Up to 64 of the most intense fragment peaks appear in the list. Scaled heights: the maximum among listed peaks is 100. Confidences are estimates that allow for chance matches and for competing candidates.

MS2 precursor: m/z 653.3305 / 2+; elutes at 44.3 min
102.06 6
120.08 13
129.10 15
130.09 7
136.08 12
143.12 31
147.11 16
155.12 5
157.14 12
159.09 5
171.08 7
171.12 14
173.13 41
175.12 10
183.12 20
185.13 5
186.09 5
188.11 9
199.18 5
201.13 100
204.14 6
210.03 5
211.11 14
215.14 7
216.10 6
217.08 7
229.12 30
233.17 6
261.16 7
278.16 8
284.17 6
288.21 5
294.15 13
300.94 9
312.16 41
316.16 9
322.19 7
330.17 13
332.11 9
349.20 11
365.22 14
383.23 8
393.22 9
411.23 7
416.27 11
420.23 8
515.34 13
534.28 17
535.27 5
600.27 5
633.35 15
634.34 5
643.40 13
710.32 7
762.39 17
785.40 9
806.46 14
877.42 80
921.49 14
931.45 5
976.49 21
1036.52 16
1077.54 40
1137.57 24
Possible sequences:
1. EVTVDEVNAAMK	almost certain, 99%
Modified residues: none | Chemical formula: C54H92N14O21S | Monoisotopic mass: 1304.6282 Da | Share of listed intensity explained: 51% | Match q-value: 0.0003 | Measured neutral mass: 1304.646 Da | Order not shown by the fragments: E1-V2
Identified fragments:
102.06 → a1
129.10 → y1-H2O
130.09 → y1-NH3
147.11 → y1
186.09 → int NA
201.13 → a2
211.11 → b2-H2O
229.12 → b2
278.16 → y2
312.16 → b3-H2O
316.16 → int TVD
330.17 → b3
349.20 → y3
411.23 → b4-H2O
420.23 → y4
534.28 → y5
633.35 → y6
762.39 → y7
877.42 → y8
976.49 → y9
1077.54 → y10

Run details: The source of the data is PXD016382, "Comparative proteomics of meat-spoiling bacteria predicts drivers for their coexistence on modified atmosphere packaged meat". The peptides come from proteins digested with trypsin. Spectra from Q Exactive HF-X, fragmentation method HCD.